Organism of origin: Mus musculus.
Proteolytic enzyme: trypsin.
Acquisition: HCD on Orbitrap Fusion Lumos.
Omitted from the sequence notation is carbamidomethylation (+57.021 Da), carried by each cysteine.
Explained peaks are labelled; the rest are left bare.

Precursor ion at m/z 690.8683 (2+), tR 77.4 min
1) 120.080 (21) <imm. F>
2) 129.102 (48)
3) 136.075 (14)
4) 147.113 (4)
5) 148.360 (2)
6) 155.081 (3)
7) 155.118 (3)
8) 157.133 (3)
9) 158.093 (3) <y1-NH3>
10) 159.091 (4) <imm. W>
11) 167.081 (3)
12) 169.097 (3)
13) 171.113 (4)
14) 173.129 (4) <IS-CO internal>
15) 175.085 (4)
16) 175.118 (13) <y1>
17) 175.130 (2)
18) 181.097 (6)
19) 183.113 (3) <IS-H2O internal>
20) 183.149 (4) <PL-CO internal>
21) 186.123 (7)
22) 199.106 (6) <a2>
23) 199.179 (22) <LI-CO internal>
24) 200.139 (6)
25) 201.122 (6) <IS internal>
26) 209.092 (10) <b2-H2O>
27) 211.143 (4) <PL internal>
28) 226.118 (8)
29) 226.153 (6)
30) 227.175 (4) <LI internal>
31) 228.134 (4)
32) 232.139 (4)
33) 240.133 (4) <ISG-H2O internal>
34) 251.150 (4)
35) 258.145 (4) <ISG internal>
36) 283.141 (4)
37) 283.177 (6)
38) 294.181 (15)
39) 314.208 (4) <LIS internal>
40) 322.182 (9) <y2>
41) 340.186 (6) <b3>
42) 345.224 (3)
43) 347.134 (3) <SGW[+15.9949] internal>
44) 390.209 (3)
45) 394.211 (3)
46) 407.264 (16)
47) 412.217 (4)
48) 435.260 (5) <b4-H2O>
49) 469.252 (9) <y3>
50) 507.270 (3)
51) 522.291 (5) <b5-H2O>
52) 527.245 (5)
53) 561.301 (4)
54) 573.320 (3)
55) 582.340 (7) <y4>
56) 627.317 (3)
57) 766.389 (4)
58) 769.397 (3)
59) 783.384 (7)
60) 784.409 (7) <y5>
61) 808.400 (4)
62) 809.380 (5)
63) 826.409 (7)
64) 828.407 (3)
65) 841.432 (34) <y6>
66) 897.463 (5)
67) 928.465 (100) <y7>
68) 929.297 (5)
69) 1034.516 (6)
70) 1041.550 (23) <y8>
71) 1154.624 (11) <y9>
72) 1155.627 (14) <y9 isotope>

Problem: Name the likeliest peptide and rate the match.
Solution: {"EPLISGW[+15.9949]LFFR": "high"}

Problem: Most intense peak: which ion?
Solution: m/z 928.465 represents y7, namely the last 7 residues (SGWLFFR), charge 1+.

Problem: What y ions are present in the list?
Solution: y1, y2, y3, y4, y5, y6, y7, y8 and y9.

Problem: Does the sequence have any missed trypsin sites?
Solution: No, none.